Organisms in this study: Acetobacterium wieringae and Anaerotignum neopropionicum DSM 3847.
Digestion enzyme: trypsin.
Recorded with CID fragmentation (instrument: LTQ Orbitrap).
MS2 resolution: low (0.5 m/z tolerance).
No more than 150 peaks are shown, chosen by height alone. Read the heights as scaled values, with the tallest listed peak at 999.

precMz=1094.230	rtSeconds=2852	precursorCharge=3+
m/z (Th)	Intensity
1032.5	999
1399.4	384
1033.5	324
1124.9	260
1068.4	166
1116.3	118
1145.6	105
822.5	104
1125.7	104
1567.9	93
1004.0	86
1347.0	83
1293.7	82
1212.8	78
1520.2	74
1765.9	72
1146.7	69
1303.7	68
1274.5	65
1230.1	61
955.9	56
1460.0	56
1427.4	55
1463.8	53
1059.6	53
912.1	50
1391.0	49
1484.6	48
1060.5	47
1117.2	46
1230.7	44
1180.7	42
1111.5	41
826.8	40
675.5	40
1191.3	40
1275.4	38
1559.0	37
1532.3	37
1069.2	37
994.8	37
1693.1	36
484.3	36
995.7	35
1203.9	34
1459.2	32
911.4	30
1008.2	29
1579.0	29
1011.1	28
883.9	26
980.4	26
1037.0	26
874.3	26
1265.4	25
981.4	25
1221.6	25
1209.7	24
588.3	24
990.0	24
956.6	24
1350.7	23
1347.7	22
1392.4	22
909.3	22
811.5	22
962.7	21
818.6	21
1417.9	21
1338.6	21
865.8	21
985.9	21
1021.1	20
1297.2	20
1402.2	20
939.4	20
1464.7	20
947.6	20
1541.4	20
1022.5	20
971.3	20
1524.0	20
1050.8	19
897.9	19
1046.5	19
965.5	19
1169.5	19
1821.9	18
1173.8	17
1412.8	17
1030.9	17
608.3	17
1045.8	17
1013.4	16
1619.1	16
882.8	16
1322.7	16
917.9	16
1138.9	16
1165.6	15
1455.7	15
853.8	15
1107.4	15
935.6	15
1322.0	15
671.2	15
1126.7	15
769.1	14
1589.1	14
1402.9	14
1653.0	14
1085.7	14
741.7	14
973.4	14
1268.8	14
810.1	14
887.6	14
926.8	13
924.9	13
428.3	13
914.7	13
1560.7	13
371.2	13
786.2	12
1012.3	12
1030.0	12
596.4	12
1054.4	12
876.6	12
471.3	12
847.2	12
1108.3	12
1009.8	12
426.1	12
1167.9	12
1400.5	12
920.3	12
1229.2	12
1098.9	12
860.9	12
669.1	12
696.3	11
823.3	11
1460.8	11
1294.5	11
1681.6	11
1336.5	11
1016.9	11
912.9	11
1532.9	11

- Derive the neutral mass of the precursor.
  Subtract 1.00728 from the m/z and multiply the result by 3: 3279.668 Da.

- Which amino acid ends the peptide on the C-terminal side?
  Lysine [K].

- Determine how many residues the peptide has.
  Length: 30 residues.

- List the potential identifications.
  LEAGLPLYGHELGLDNEGQEIPIFSC(cam)PLAK
Confidence: 99%

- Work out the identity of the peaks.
  484.3,b5
588.3,y5
675.5,y6
822.5,y7
823.3,y7 isotope
909.3,y16^2
911.4,b17^2
1004.0,b19^2
1032.5,y9
1033.5,y9 isotope
1068.4,b20^2
1124.9,b21^2
1145.6,y10
1146.7,y10 isotope
1180.7,b11
1212.8,y22^2
1230.1,b23^2
1274.5,y11
1275.4,y11 isotope
1293.7,b12
1303.7,b24^2
1347.0,b25^2
1399.4,y25^2
1427.4,b26^2
1463.8,b14
1464.7,b14 isotope
1532.3,b28^2
1567.9,b29^2
1579.0,b15

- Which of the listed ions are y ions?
  y5, y6, y7, y9, y10, y11, y16, y22 and y25.

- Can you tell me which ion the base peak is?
  The peak at m/z 1032.5 belongs to y9, i.e. the last 9 residues (PIFSCPLAK), charge 1+.